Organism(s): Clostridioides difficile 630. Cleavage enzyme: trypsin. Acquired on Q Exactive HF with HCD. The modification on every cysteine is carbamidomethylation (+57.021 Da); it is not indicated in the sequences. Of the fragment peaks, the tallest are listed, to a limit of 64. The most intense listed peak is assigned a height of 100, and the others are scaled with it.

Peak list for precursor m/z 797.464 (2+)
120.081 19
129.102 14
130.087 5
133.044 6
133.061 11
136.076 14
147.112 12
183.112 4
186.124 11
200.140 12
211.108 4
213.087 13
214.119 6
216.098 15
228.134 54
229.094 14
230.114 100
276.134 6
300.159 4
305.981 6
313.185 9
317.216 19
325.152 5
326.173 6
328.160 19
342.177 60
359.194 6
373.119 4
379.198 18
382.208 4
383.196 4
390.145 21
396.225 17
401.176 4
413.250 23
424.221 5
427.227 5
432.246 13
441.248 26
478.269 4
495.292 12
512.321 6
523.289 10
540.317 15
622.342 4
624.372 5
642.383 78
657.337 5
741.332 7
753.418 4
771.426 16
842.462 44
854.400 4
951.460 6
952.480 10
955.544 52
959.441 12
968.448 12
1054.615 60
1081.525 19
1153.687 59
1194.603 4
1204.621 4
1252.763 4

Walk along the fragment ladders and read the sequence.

The precursor, m/z 797.464 with charge state 2+, has neutral mass 1592.913 Da.

y series read C-terminus first; origin at water plus a proton (19.018):
y1 147.112: +128.094 = K
y3 317.216: +170.104 = a gap that fits A + V, or G + L/I (order open)
y4 432.246: +115.030 = D
y6 642.383: +210.137 = a gap that fits L/I + P (order open)
y7 771.426: +129.043 = E
y8 842.462: +71.036 = A
y9 955.544: +113.082 = L/I
y10 1054.615: +99.071 = V
y11 1153.687: +99.072 = V
y12 1252.763: +99.076 = V
Intact peptide (MH+) less the final y ion: 341.16 = a gap (residues unknown)

Series: b; read from: N-terminus; start: a proton (1.007):
b2 228.134: +227.127 = a gap that fits A + R, or L/I + N, or Q + V (order open)
b3 342.177: +114.043 = N
b4 441.248: +99.071 = V
b5 540.317: +99.069 = V

Reading, N- to C-terminus: (227.127 Da)NVVVLAE(210.137 Da)D(170.104 Da)K (unresolved stretches are given as masses). L stands for leucine or isoleucine, which have the same mass.

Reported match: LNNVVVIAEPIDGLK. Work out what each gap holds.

Gap 227.127 -> LN (227.127)
Gap 210.137 -> PI (210.137)
Gap 170.104 -> GL (170.106)
Peptide mass: 1592.914 Da (calculated).

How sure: 99%
Fragment matches:
147.11,y1
317.22,y3
432.25,y4
642.38,y6
771.43,y7
842.46,y8
955.54,y9
478.27,y9++
1054.62,y10
1153.69,y11
1252.76,y12
228.13,b2
342.18,b3
441.25,b4
540.32,b5
129.10,y1-H2O
130.09,y1-NH3
624.37,y6-H2O
753.42,y7-H2O
211.11,b2-NH3
325.15,b3-NH3
424.22,b4-NH3
523.29,b5-NH3
200.14,a2
413.25,a4
512.32,a5
186.12,internal NV-CO
214.12,internal NV
229.09,internal NN
313.19,internal NVV
326.17,internal PID
328.16,internal NNV